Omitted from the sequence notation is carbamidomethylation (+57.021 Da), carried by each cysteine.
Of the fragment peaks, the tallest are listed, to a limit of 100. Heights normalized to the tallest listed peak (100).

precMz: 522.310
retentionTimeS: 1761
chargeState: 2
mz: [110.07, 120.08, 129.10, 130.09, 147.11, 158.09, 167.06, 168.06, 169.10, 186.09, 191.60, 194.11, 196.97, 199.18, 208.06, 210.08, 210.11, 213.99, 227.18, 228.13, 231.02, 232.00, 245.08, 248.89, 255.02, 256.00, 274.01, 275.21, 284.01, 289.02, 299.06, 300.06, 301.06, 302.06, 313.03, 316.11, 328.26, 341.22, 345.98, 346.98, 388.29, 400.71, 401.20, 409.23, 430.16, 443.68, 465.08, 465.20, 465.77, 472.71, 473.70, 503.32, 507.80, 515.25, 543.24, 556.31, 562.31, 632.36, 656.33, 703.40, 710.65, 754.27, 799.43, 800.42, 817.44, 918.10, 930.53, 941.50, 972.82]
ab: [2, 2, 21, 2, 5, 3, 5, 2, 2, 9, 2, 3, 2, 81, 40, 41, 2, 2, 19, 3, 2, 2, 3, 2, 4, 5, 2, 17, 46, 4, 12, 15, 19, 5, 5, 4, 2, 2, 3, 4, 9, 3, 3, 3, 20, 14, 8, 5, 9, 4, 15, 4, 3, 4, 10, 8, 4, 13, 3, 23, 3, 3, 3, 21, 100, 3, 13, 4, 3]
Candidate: LLNAEDIKK, probability 99%
PTMs: none; Molecular formula: C46H82N12O15; Calculated mass: 1042.6023 Da; Precursor neutral mass: 1042.605 Da
What each peak is:
817.44	y7
199.18	a2
703.40	y6
129.10	y1-H2O
800.42	y7-NH3
430.16	internal NAED
227.18	b2
275.21	y2
930.53	y8
632.36	y5
465.77	y8++
388.29	y3
186.09	internal NA
147.11	y1
316.11	internal AED
503.32	y4
400.71	y7-NH3++
656.33	b6
799.43	y7-H2O
245.08	internal ED
409.23	y7++
228.13	internal LN
158.09	internal NA-CO
341.22	b3
130.09	y1-NH3

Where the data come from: Sampled organism(s): Homo sapiens. The method of fragmentation was HCD.